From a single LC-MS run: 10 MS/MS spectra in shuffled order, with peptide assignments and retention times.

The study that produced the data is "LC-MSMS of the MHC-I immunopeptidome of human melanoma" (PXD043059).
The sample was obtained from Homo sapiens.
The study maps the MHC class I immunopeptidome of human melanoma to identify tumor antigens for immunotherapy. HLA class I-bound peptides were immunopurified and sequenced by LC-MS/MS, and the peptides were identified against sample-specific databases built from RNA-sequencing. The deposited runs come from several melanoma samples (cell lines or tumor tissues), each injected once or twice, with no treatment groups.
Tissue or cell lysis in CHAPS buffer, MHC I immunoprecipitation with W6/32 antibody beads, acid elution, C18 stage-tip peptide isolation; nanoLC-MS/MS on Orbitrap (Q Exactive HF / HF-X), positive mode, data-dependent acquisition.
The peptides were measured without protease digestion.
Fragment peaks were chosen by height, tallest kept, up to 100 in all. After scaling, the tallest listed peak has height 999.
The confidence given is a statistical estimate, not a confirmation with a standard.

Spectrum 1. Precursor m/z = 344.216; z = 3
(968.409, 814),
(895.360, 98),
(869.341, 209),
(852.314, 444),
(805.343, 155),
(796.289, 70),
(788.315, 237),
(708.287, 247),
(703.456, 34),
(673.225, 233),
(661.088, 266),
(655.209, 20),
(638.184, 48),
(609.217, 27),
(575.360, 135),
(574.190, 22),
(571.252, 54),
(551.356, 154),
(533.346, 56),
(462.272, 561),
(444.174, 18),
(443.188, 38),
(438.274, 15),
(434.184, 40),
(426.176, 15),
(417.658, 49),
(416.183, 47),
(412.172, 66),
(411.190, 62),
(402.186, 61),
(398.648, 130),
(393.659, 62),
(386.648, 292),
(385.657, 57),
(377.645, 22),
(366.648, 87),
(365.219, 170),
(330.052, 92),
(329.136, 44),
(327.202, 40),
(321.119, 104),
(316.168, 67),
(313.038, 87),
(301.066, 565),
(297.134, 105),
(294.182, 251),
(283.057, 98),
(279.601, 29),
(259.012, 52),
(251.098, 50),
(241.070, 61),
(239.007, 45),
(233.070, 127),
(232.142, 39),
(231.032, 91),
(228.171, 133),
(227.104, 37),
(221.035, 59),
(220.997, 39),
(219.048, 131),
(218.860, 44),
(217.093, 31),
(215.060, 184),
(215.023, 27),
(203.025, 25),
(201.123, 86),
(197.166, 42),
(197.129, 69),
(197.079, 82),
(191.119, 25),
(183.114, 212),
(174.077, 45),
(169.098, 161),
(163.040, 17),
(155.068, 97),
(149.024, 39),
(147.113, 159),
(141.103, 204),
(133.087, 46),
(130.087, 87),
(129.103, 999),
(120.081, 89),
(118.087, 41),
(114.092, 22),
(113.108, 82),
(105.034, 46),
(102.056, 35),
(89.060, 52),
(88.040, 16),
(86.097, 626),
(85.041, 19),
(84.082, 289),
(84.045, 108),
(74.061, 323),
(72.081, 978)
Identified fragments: 147.113 is y1 +K, 74.061 is y1^2+, 294.182 is y2 +F, 365.219 is y3 +A, 183.114 is y3^2+, 462.272 is y4 +P, 575.360 is y5 +L, 703.456 is y6 +K, 129.103 is y1-H2O, 130.087 is y1-NH3, 438.274 is b4-H2O, 551.356 is b5-H2O, 102.056 is a1, 201.123 is a2, 316.168 is internal-PAF, 72.081 is imm. V, 84.045 is imm. E-H2O, 84.082 is imm. K-NH3, 86.097 is imm. L/I, 120.081 is imm. F
Shortlist:
1) EVVKLPAFK	99%
Eluted at 61.0 min

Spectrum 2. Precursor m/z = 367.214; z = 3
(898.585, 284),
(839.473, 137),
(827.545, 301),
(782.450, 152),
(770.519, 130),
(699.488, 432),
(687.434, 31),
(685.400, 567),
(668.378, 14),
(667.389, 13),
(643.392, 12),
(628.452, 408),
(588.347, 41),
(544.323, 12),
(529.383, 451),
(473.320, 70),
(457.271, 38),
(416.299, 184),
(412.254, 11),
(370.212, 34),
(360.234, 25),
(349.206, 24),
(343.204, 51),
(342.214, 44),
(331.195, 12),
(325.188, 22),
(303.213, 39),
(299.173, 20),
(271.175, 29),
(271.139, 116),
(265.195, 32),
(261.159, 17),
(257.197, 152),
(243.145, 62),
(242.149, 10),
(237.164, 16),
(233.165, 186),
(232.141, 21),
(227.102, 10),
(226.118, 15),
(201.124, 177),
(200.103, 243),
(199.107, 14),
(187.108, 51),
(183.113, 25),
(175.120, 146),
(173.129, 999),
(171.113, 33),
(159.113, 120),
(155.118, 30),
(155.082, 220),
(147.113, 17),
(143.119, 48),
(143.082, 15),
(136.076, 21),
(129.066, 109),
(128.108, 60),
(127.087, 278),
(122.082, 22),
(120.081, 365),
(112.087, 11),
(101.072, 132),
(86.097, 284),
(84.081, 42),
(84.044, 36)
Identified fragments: 175.120 is y1 +R, 232.141 is y2 +G, 360.234 is y3 +K, 473.320 is y4 +I, 237.164 is y4^2+, 588.347 is y5 +D, 685.400 is y6 +P, 343.204 is y6^2+, 782.450 is y7 +P, 839.473 is y8 +G, 261.159 is b2 +FI, 667.389 is y6-H2O, 668.378 is y6-NH3, 243.145 is b2-H2O, 233.165 is a2, 84.081 is imm. K-NH3, 86.097 is imm. L/I, 112.087 is imm. R-NH3, 120.081 is imm. F
Shortlist:
1) FIGPPDIKGR	99%
Eluted at 51.2 min

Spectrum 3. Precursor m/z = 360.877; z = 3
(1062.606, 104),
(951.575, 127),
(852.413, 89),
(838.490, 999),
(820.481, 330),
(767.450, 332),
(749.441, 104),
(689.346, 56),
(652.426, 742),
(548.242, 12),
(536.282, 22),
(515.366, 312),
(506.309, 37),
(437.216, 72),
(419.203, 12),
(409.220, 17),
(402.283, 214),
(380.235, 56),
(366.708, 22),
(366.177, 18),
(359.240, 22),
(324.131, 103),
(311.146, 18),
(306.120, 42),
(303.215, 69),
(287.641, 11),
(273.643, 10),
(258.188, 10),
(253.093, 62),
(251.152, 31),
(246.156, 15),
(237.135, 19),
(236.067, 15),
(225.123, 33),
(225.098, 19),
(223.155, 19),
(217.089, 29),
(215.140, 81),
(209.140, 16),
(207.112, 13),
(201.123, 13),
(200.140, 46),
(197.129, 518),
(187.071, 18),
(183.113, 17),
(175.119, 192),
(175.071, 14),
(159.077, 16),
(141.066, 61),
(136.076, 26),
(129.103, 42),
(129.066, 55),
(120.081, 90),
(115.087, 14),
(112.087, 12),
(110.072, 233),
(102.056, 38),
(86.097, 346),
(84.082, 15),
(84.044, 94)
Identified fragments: 175.119 is y1 +R, 303.215 is y2 +K, 402.283 is y3 +V, 515.366 is y4 +L, 258.188 is y4^2+, 652.426 is y5 +H, 767.450 is y6 +D, 838.490 is y7 +A, 951.575 is y8 +L, 749.441 is y6-H2O, 820.481 is y7-H2O, 225.123 is b2-H2O, 548.242 is b5-H2O, 102.056 is a1, 215.140 is a2, 159.077 is internal-AD-CO, 187.071 is internal-AD, 223.155 is internal-HL-CO, 225.098 is internal-DH-CO, 251.152 is internal-HL, 253.093 is internal-DH, 324.131 is internal-ADH, 366.177 is internal-DHL, 437.216 is internal-LADH, 84.044 is imm. E-H2O, 84.082 is imm. K-NH3, 86.097 is imm. L/I, 110.072 is imm. H, 112.087 is imm. R-NH3
Shortlist:
1) ELADHLVKR	99%
Eluted at 32.9 min

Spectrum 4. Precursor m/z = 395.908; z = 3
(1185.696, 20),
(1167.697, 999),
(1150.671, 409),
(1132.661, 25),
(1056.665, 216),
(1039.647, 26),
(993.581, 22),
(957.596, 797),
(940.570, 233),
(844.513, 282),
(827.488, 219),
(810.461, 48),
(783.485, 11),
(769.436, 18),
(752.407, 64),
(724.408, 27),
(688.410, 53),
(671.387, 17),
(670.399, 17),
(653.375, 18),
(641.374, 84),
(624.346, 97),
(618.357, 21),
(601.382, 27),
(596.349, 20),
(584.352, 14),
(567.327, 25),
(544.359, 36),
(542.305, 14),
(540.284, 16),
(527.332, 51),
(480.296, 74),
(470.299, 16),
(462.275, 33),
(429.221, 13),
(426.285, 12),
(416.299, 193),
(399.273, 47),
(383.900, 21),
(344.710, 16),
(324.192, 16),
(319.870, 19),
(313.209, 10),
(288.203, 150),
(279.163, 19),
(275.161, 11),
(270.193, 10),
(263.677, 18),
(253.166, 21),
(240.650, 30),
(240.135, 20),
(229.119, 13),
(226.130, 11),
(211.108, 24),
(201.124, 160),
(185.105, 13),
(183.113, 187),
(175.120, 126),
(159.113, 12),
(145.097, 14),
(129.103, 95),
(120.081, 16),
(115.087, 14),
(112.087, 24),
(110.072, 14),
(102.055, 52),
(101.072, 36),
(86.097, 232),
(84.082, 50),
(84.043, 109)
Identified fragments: 175.120 is y1 +R, 288.203 is y2 +L, 416.299 is y3 +K, 544.359 is y4 +Q, 601.382 is y5 +G, 688.410 is y6 +S, 344.710 is y6^2+, 844.513 is y7 +R, 957.596 is y8 +I, 319.870 is y8^3+, 1056.665 is y9 +V, 229.119 is b2 +EV, 270.193 is y2-H2O, 399.273 is y3-NH3, 527.332 is y4-NH3, 584.352 is y5-NH3, 670.399 is y6-H2O, 671.387 is y6-NH3, 827.488 is y7-NH3, 940.570 is y8-NH3, 470.299 is y8-H2O^2+, 1039.647 is y9-NH3, 211.108 is b2-H2O, 324.192 is b3-H2O, 480.296 is b4-H2O, 240.650 is b4-H2O^2+, 567.327 is b5-H2O, 624.346 is b6-H2O, 752.407 is b7-H2O, 993.581 is b9-H2O, 102.055 is a1, 201.124 is a2, 429.221 is internal-RSGQ, 84.082 is imm. K-NH3, 86.097 is imm. L/I, 101.072 is imm. Q, 112.087 is imm. R-NH3
Shortlist:
1) EVIRSGQKLR	99%
Eluted at 22.2 min

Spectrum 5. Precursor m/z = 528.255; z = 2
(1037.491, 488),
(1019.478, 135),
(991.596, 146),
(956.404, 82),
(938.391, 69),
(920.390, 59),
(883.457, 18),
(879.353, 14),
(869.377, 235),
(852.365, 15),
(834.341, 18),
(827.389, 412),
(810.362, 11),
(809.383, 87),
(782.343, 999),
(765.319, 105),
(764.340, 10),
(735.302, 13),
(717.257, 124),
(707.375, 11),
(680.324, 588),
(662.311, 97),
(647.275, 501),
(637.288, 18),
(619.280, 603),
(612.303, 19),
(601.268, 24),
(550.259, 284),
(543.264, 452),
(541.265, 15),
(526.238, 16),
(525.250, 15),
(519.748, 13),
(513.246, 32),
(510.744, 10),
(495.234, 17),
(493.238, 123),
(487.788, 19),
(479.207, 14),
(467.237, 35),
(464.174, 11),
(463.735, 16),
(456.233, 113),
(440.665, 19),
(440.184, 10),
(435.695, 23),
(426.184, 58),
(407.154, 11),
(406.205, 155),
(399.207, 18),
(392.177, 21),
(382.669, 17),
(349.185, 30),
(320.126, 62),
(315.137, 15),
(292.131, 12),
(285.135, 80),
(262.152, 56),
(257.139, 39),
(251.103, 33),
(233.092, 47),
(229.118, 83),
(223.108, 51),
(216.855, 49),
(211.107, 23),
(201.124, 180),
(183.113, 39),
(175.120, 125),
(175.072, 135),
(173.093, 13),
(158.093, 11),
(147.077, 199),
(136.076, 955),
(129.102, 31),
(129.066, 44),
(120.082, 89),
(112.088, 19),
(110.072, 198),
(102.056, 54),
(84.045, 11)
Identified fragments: 175.120 is y1 +R, 262.152 is y2 +S, 399.207 is y3 +H, 456.233 is y4 +G, 543.264 is y5 +S, 680.324 is y6 +H, 827.389 is y7 +F, 463.735 is y8^2+ +V, 229.118 is b2 +EV, 513.246 is b4 +FH, 158.093 is y1-NH3, 525.250 is y5-H2O, 526.238 is y5-NH3, 662.311 is y6-H2O, 809.383 is y7-H2O, 810.362 is y7-NH3, 211.107 is b2-H2O, 495.234 is b4-H2O, 102.056 is a1, 201.124 is a2, 519.748 is precursor-NH3^2+, 84.045 is imm. E-H2O, 110.072 is imm. H, 112.088 is imm. R-NH3, 120.082 is imm. F
Shortlist:
1) EVFHSGHSR	99%
Eluted at 14.7 min

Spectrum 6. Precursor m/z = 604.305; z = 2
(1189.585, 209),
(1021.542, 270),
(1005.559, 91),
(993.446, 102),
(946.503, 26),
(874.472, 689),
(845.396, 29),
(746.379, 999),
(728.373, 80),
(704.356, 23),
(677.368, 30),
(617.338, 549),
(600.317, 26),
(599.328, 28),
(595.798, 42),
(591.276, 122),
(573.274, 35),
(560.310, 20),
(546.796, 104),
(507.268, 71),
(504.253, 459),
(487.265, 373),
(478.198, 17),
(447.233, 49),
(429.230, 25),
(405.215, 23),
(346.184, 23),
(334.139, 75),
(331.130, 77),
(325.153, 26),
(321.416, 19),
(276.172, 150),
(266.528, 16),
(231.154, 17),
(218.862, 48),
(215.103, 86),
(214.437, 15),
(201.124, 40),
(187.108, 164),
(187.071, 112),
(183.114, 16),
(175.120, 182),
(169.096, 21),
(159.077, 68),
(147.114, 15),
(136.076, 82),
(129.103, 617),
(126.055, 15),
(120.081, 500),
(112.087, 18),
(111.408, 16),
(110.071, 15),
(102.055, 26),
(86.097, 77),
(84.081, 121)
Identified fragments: 175.120 is y1 +R, 346.184 is y3 +GN, 447.233 is y4 +T, 504.253 is y5 +G, 617.338 is y6 +L, 746.379 is y7 +E, 874.472 is y8 +K, 1021.542 is y9 +F, 546.796 is y10^2+ +A, 187.071 is b2 +DA, 334.139 is b3 +F, 591.276 is b5 +KE, 704.356 is b6 +L, 599.328 is y6-H2O, 600.317 is y6-NH3, 728.373 is y7-H2O, 429.230 is y8-NH3^2+, 573.274 is b5-H2O, 845.396 is b8-NH3, 159.077 is a2, 595.798 is precursor-NH3^2+, 276.172 is internal-FK, 405.215 is internal-FKE, 84.081 is imm. K-NH3, 86.097 is imm. L/I, 102.055 is imm. E, 112.087 is imm. R-NH3, 120.081 is imm. F
Shortlist:
1) DAFKELGTGNR	99%
Eluted at 41.8 min

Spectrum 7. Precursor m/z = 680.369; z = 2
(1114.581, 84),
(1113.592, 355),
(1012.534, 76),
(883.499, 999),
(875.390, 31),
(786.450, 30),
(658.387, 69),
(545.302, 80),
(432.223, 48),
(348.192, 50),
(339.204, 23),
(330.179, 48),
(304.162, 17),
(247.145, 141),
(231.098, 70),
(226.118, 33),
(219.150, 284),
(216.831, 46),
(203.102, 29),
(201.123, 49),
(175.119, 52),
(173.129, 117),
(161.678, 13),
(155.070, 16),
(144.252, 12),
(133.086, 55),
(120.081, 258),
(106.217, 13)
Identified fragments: 175.119 is y1 +R, 304.162 is y2 +E, 432.223 is y3 +Q, 545.302 is y4 +I, 658.387 is y5 +I, 786.450 is y6 +Q, 883.499 is y7 +P, 1012.534 is y8 +E, 1113.592 is y9 +T, 247.145 is b2 +FV, 348.192 is b3 +T, 330.179 is b3-H2O, 219.150 is a2, 173.129 is internal-VT-CO, 201.123 is internal-VT, 203.102 is internal-TE-CO, 226.118 is internal-PQ, 231.098 is internal-TE, 339.204 is internal-PQI, 120.081 is imm. F
Shortlist:
1) FVTEPQIIQER	99%
Eluted at 62.2 min

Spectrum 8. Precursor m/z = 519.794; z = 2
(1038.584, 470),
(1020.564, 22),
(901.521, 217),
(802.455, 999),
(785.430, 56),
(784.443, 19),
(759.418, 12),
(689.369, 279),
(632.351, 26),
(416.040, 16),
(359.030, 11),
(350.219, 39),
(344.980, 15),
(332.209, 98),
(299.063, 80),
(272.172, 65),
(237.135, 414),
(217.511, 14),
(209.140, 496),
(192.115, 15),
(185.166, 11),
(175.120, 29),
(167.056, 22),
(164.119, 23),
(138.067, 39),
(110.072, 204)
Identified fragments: 175.120 is y1 +R, 632.351 is y6, 689.369 is y7 +G, 802.455 is y8 +I, 901.521 is y9 +V, 237.135 is b2 +HV, 350.219 is b3 +I, 784.443 is y8-H2O, 785.430 is y8-NH3, 332.209 is b3-H2O, 209.140 is a2, 1038.584 is precursor, 110.072 is imm. H
Shortlist:
1) HVIGGTNKGR	99%
Eluted at 11.5 min

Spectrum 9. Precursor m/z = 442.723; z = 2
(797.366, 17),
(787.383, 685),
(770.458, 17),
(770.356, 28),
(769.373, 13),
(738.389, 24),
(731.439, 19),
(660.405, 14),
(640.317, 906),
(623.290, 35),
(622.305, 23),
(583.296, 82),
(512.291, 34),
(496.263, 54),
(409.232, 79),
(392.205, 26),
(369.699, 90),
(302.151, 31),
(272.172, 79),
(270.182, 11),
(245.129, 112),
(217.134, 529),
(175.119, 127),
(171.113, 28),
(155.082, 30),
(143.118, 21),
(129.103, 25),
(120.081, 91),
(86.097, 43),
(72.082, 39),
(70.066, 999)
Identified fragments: 175.119 is y1 +R, 409.232 is y3 +PH, 496.263 is y4 +S, 583.296 is y5 +S, 640.317 is y6 +G, 787.383 is y7 +F, 245.129 is b2 +PF, 302.151 is b3 +G, 392.205 is y3-NH3, 622.305 is y6-H2O, 623.290 is y6-NH3, 769.373 is y7-H2O, 770.356 is y7-NH3, 217.134 is a2, 70.066 is imm. P, 120.081 is imm. F
Shortlist:
1) PFGSSPHR	99%
Eluted at 39.2 min

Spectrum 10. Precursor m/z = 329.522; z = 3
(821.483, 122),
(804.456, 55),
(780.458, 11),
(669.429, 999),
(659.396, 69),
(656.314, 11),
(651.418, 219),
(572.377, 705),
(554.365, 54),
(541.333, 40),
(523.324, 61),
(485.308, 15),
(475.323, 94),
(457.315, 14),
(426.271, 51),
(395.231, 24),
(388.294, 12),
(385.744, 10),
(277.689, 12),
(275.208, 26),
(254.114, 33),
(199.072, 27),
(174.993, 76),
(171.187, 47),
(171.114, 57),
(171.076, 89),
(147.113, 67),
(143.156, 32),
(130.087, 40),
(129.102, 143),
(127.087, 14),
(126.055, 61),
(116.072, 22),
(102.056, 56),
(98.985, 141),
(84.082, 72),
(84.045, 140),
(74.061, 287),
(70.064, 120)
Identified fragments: 147.113 is y1 +K, 74.061 is y1^2+, 275.208 is y2 +K, 388.294 is y3 +I, 475.323 is y4 +S, 572.377 is y5 +P, 669.429 is y6 +P, 385.744 is y7^2+ +T, 129.102 is y1-H2O, 130.087 is y1-NH3, 457.315 is y4-H2O, 554.365 is y5-H2O, 277.689 is y5-H2O^2+, 651.418 is y6-H2O, 199.072 is b2-H2O, 102.056 is a1, 395.231 is internal-PPSI, 426.271 is internal-PSIK, 523.324 is internal-PPSIK, 70.064 is imm. P, 84.045 is imm. E-H2O, 84.082 is imm. K-NH3
Shortlist:
1) ESTPPSIKK	99%
Eluted at 22.2 min